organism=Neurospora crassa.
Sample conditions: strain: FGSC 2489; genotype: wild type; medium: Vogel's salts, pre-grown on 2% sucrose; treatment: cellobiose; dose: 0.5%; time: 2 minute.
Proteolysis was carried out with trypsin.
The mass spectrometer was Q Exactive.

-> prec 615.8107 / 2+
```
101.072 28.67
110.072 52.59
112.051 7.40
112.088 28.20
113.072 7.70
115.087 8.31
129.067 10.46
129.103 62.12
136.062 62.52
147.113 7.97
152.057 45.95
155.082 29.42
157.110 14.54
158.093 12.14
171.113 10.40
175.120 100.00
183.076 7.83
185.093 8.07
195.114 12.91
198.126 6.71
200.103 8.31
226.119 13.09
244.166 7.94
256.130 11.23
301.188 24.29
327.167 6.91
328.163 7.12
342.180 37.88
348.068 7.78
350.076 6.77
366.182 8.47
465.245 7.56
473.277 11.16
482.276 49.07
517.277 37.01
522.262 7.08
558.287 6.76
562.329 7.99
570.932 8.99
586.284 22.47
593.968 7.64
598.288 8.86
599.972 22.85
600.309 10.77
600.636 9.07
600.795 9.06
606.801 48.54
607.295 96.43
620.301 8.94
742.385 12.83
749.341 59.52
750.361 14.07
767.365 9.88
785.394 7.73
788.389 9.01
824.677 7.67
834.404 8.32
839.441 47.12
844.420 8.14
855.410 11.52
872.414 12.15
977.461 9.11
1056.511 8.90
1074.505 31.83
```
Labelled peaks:
175.12: y1 +R
620.30: y6
749.34: y7 +E
977.46: y9 +LD
1074.51: y10 +P
482.28: b4
785.39: b7 +ESS
872.41: b8 +S
1056.51: b10 +PS
157.11: y1-H2O
158.09: y1-NH3
342.18: y3-NH3
465.25: b4-NH3
767.37: b7-H2O
844.42: a8
606.80: parent-H2O 2+
607.30: parent-NH3 2+
112.09: R-NH3 immonium
Best candidate: RPLDESSSPSR (prob. 99%)
Mods: none | Elemental formula: C49H83N17O20 | Monoisotopic mass: 1229.6000 Da | Cleavages seen: 7 of 10 | Protein match: KH domain RNA binding protein (NCU09237, Q7SCU3) | Species: Neurospora crassa | Precursor neutral mass: 1229.607 Da